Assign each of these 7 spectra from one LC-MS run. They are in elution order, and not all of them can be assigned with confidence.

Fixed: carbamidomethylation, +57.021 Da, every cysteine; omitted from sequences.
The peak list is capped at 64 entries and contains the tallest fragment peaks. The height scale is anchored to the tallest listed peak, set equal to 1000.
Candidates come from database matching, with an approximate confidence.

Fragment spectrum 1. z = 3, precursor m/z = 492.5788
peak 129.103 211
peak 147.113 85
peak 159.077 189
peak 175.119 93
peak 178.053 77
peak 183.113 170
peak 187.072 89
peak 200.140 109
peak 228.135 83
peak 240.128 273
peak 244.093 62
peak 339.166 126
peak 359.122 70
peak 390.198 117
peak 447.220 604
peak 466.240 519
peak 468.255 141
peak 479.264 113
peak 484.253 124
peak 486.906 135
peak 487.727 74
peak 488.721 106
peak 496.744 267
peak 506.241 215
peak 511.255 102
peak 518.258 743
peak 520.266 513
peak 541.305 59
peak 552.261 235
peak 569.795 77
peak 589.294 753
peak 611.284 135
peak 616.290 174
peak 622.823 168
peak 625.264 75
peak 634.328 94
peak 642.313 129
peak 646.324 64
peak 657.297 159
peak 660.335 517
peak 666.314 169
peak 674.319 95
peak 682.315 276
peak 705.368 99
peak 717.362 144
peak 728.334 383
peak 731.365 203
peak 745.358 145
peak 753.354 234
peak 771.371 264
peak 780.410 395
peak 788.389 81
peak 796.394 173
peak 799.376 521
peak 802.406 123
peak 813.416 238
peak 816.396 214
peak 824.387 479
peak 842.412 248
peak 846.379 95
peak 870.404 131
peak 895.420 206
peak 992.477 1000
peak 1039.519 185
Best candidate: no reliable match

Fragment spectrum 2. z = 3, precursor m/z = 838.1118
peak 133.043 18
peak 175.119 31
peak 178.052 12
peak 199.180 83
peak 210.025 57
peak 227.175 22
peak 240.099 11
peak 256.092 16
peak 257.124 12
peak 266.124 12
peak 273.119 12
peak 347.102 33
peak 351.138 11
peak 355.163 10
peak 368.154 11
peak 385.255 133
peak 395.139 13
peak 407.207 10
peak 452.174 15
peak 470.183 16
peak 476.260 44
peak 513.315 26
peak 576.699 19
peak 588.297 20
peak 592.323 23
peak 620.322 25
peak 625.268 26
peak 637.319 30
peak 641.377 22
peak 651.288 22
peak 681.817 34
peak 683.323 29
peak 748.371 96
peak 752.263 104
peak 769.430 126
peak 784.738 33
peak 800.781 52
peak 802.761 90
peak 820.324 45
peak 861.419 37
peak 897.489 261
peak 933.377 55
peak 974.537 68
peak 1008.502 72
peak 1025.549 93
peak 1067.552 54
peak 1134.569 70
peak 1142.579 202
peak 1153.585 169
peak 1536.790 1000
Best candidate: IIGSQPLHQPASQQQQQQQPLR selected as M+2 0.90
Peak annotations: 175.12 -> y1 | 385.26 -> y3 | 513.32 -> y4 | 641.38 -> y5 | 769.43 -> y6 | 897.49 -> y7 | 1025.55 -> y8 | 1536.79 -> y13 | 1142.58 -> y20++ | 227.18 -> b2 | 974.54 -> b9 | 199.18 -> a2 | 257.12 -> int(QQ) | 266.12 -> int(HQ) | 273.12 -> int(GSQ) | 476.26 -> int(QPLH)

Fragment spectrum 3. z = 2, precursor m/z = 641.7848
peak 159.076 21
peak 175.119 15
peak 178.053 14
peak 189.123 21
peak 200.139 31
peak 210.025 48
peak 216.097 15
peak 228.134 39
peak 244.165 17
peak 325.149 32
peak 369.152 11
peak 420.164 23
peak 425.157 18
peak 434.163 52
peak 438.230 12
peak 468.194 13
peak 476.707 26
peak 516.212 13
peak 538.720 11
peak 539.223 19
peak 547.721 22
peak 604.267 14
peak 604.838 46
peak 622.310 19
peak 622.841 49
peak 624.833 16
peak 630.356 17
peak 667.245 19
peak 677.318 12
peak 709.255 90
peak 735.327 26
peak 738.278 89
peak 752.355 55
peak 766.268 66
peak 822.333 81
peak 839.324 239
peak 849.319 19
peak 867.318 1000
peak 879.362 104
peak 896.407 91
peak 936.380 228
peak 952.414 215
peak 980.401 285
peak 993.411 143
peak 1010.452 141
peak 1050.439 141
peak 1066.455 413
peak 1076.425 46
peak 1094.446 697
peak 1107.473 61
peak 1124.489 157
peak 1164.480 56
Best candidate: no confident match

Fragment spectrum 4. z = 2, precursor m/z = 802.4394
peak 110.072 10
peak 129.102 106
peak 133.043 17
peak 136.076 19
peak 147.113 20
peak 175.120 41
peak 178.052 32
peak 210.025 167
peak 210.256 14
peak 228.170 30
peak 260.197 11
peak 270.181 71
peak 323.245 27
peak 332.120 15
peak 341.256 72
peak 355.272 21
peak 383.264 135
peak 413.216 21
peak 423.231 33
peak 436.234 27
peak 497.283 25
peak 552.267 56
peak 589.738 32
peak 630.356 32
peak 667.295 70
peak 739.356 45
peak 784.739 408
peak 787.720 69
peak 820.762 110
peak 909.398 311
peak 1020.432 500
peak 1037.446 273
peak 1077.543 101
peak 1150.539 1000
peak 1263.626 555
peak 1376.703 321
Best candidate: VKLLIQNQDEM[Dioxidation]IK 0.90
Peak annotations: 147.11 -> y1 | 260.20 -> y2 | 423.23 -> y3 | 552.27 -> y4 | 667.30 -> y5 | 909.40 -> y7 | 1037.45 -> y8 | 1150.54 -> y9 | 1263.63 -> y10 | 1376.70 -> y11 | 228.17 -> b2 | 341.26 -> b3 | 129.10 -> y1-H2O | 1020.43 -> y8-NH3 | 323.25 -> b3-H2O | 355.27 -> int(KLL)

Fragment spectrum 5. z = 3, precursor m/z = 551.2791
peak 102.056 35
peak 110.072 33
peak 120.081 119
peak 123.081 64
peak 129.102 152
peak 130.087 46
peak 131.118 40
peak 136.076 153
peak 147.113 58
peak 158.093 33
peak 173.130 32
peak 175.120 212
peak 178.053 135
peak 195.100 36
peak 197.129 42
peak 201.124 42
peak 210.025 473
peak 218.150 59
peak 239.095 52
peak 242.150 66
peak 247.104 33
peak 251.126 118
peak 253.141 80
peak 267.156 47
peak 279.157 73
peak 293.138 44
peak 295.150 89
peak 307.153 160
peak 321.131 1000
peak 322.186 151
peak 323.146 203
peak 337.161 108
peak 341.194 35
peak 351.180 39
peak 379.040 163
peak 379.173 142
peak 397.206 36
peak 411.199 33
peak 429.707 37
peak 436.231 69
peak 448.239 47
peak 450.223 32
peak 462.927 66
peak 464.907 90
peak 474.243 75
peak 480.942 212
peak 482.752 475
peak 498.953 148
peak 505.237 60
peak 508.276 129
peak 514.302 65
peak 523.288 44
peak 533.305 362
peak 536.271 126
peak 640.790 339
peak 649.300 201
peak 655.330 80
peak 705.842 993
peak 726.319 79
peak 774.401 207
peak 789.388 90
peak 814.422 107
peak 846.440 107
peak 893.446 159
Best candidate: LQIW[Dioxidation]DTAGQERFR 0.45; or LQLW[Dioxidation]DTAGQERFR 0.45
Leucine and isoleucine cannot be told apart here.
Peak annotations for the leading candidate: 175.12 -> y1 | 322.19 -> y2 | 482.75 -> y8++ | 649.30 -> y10++ | 705.84 -> y11++ | 242.15 -> b2 | 158.09 -> y1-NH3 | 774.40 -> y6-H2O | 474.24 -> y8-NH3++ | 640.79 -> y10-NH3++ | 102.06 -> immonium E | 120.08 -> immonium F

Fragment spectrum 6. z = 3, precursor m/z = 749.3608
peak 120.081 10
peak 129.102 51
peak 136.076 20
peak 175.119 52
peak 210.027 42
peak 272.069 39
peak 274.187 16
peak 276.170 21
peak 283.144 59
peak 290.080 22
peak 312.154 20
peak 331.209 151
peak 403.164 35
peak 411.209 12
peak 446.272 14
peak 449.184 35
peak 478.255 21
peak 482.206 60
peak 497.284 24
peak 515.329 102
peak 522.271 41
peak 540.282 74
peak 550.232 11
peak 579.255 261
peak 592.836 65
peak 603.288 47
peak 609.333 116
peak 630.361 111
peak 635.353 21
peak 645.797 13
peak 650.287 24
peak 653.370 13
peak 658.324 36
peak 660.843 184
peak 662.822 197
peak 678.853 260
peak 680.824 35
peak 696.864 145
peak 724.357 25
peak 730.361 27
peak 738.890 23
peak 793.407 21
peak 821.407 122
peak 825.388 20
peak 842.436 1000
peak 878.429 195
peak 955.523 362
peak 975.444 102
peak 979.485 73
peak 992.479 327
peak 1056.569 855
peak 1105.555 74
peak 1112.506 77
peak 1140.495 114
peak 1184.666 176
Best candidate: GGGGGGGGRDPDSLLNGPDYASLR selected as M+1 0.90
Peak annotations: 175.12 -> y1 | 446.27 -> y4 | 609.33 -> y5 | 724.36 -> y6 | 821.41 -> y7 | 411.21 -> y7++ | 878.43 -> y8 | 992.48 -> y9 | 1105.56 -> y10 | 1140.50 -> b14 | 975.44 -> y9-NH3 | 1112.51 -> a14 | 136.08 -> immonium Y

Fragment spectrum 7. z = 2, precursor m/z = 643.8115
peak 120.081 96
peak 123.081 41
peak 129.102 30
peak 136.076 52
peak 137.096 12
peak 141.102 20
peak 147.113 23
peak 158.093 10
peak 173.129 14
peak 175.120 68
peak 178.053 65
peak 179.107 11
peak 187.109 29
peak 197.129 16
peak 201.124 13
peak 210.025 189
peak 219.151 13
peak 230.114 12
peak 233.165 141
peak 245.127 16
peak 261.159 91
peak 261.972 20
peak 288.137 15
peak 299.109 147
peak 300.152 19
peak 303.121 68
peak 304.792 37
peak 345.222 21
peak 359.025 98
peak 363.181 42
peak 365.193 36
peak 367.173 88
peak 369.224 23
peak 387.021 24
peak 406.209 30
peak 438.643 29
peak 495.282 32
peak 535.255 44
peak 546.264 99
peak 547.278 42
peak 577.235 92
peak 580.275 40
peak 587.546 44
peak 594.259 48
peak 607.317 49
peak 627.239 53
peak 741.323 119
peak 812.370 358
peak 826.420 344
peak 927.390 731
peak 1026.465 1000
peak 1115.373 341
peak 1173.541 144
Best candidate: IFVDAFW[Dioxidation]NSR 0.85
Peak annotations: 175.12 -> y1 | 594.26 -> y4 | 741.32 -> y5 | 812.37 -> y6 | 927.39 -> y7 | 1026.47 -> y8 | 1173.54 -> y9 | 261.16 -> b2 | 158.09 -> y1-NH3 | 245.13 -> y2-NH3 | 577.24 -> y4-NH3 | 233.17 -> a2 | 120.08 -> immonium F

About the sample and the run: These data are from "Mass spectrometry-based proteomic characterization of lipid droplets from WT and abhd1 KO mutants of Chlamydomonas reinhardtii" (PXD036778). Sample from Chlamydomonas reinhardtii. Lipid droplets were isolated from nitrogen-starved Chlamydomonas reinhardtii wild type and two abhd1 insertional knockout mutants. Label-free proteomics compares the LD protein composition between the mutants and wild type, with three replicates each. The peptides come from proteins digested with trypsin. Acquisition was done on Q Exactive HF.